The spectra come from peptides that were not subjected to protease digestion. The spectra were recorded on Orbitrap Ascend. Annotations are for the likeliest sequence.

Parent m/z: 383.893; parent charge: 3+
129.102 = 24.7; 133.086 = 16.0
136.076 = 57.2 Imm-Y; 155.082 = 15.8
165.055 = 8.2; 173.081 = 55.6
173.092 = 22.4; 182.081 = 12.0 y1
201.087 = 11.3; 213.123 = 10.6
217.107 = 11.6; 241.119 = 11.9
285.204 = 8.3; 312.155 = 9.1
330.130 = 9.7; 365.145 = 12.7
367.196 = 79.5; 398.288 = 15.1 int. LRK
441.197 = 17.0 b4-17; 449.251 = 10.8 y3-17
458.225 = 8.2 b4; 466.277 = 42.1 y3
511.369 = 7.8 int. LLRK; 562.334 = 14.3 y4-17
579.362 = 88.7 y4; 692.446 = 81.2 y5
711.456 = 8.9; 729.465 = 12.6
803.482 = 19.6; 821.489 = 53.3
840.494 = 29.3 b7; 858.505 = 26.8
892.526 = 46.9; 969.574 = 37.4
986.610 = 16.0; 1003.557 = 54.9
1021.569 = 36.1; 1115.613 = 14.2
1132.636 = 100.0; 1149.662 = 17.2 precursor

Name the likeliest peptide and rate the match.
TELNLLRKY
Estimated confidence: 90%

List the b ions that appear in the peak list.
b4 and b7.

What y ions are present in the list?
y1, y3, y4 and y5.

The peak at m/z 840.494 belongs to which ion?
It is b7 at m/z 840.494: the first 7 residues (TELNLLR), charge 1+.